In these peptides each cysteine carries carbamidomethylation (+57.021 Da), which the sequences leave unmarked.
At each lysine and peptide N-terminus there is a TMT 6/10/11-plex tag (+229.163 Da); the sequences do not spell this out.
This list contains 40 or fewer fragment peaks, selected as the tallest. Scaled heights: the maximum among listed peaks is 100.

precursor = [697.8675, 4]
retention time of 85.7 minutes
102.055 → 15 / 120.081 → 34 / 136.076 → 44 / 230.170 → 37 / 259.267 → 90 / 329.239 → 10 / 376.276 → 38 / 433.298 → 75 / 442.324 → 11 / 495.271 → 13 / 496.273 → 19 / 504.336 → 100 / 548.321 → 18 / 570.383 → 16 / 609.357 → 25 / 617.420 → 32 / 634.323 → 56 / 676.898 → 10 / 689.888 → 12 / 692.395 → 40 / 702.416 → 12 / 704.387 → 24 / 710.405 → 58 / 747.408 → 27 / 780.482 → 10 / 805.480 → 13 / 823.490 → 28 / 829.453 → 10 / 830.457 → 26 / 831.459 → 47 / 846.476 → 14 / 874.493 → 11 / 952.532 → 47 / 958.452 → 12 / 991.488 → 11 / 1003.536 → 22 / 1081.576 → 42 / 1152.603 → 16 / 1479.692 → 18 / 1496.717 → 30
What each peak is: 376.276 (y1); 433.298 (y2); 504.336 (y3); 617.420 (y4); 780.482 (y5); 704.387 (y11²⁺); 496.273 (b2); 609.357 (b3); 710.405 (b4); 823.490 (b5); 952.532 (b6); 1081.576 (b7); 1152.603 (b8); 634.323 (b9²⁺); 1496.717 (b11); 692.395 (b4-H2O); 805.480 (b5-H2O); 1479.692 (b11-NH3); 102.055 (imm E); 136.076 (imm Y); 230.170 (tag ion)
Top candidate: HELTIEEADNDLDGLNYLAGK - firm, 99%
Modifications: only the fixed ones
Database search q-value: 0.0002
Measured neutral mass: 2787.441 Da
Order taken from the database: H1-E2, L12-N16

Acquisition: Sample: Bacillus subtilis PY79. Sample conditions: strain: PY79; material: mature spores; extract: high pH reversed-phase peptide fraction; fraction: 2. The protease used was trypsin. These spectra were measured on Orbitrap Fusion.